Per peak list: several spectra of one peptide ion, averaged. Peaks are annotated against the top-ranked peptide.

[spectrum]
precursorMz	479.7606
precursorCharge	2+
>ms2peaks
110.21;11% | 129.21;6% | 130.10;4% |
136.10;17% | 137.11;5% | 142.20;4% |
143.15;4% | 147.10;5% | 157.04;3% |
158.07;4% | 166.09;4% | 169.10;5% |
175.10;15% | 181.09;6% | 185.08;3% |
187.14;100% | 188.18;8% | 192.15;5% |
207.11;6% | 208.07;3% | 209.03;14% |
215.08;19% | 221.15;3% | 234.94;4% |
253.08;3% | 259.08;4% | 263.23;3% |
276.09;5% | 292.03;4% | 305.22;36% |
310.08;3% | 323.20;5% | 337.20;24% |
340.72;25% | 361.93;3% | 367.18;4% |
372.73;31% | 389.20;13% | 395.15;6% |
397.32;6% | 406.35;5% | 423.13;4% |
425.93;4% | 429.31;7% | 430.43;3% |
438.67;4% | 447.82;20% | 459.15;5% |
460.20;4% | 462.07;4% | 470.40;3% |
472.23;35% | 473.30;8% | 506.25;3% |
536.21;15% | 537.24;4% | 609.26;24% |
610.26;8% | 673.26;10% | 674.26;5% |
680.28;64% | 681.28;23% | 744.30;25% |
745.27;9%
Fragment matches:
175.10,y1
276.09,y2
389.20,y3
536.21,y4
673.26,y5
337.20,y5++
744.30,y6
372.73,y6++
215.08,b2
423.13,b4
157.04,y1-H2O
158.07,y1-NH3
259.08,y2-NH3
187.14,a2
395.15,a4
110.21,Imm-H
537.24,y4 13C
674.26,y5 13C
745.27,y6 13C
Suggested sequence: TIAHM[+15.9949]LTR [firm]
Molecular formula: C40H71N13O12S
Monoisotopic mass: 957.5066 Da
Intensity explained: 42%
Cleavages seen: 6 of 7
Protein: Beta-amylase (BMY1, P55005)
Residues: 325-332
Species: Zea mays
Residues the ladder does not order: T1-I2

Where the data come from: The sample was taken from Zea mays. Fragmentation = HCD. Low-resolution MS/MS; allow 0.5 m/z on fragment masses.